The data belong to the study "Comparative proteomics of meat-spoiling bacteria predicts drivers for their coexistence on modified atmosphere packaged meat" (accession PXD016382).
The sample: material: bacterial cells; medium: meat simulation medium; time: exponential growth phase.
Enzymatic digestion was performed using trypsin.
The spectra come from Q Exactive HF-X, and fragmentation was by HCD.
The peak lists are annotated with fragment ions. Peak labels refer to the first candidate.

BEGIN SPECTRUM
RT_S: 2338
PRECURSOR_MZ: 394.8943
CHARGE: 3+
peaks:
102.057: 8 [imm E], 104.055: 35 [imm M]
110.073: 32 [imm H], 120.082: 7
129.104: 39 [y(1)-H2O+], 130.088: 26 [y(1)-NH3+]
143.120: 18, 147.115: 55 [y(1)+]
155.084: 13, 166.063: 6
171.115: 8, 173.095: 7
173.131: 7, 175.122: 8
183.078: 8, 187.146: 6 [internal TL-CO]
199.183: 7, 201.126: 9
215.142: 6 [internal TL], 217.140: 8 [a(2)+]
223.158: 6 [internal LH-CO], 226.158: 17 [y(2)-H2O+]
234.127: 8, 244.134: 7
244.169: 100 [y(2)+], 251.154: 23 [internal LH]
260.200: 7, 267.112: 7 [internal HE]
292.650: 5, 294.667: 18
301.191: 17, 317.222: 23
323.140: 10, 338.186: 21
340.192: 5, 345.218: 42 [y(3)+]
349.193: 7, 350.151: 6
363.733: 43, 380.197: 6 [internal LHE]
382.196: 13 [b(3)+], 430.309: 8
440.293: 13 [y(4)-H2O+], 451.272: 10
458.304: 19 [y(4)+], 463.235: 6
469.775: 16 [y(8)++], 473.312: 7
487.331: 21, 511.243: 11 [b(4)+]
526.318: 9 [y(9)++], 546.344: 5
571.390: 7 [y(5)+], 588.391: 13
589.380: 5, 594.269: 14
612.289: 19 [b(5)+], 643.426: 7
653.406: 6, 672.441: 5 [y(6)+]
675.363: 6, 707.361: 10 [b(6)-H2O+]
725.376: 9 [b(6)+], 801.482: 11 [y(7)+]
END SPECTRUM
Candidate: MLHETLITPK (confident)
Cleavages seen: 9 of 9 | Neutral mass: 1181.661 Da | Order not fixed by the main ion series: none